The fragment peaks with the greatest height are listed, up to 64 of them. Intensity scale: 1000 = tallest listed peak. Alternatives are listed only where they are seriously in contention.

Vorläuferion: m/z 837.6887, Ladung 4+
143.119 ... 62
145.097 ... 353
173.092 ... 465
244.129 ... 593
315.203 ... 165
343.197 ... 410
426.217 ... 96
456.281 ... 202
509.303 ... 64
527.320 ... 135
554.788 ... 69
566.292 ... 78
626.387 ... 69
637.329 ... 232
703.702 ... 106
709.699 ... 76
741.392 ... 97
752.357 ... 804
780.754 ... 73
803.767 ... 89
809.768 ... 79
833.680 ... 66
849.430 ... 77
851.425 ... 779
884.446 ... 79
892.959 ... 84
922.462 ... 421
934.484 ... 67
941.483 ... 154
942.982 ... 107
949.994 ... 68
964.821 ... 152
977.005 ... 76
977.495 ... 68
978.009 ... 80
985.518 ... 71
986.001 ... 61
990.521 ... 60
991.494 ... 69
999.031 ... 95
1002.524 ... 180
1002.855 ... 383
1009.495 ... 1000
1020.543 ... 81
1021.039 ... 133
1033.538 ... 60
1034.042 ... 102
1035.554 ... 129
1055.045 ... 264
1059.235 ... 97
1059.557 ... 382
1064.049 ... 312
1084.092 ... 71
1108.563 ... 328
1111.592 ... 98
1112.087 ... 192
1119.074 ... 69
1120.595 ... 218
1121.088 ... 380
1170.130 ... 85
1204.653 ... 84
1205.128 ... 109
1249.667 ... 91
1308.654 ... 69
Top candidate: TAAVLAVTEVREEDKNELASIVSAVDANFSAK (good)
Formula: C144H239N39O52 | Precursor mass error: +0.0 ppm | Intensity explained: 73% | Bond coverage: 14 of 31 | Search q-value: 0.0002 | Protein match: Large ribosomal subunit protein eL8 (rpl8, O13672) | Residues: 194-225 | Neutral mass: 3346.726 Da | Residues whose order the peaks leave open: T1-A2, T8-S20, N28-K32
Fragment annotation:
  145.10 a2
  173.09 b2
  244.13 b3
  315.20 a4
  343.20 b4
  426.22 y8^2+
  456.28 b5
  509.30 b6-18
  527.32 b6
  554.79 y11^2+
  566.29 y5
  626.39 b7
  637.33 y6
  709.70 b20^3+
  752.36 y7
  851.43 y8
  922.46 y9
  964.82 y27^3+
  1002.52 y28^3+
  1002.86 y28^3+ iso1
  1009.50 y10
  1055.05 b20-18^2+
  1064.05 b20^2+
  1108.56 y11
  1111.59 b21-18^2+
  1112.09 b21-17^2+
  1120.60 b21^2+
  1121.09 b21^2+ iso1
  1170.13 b22^2+
  1205.13 b23-17^2+

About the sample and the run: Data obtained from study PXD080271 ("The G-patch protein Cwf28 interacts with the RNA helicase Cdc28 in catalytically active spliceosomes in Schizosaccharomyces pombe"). The sample under study is from Schizosaccharomyces pombe. The sample: strain: h- cwf28-TAP::KanMX4; genotype: Cwf28 C-terminally TAP-tagged; material: tandem affinity purification eluate from cells; treatment: bait: Cwf28-TAP; medium: YE + 5S, 32 °C; extract: tandem affinity purification, tryptic digest. The digestion used trypsin. Measured on LTQ Orbitrap Elite (HCD).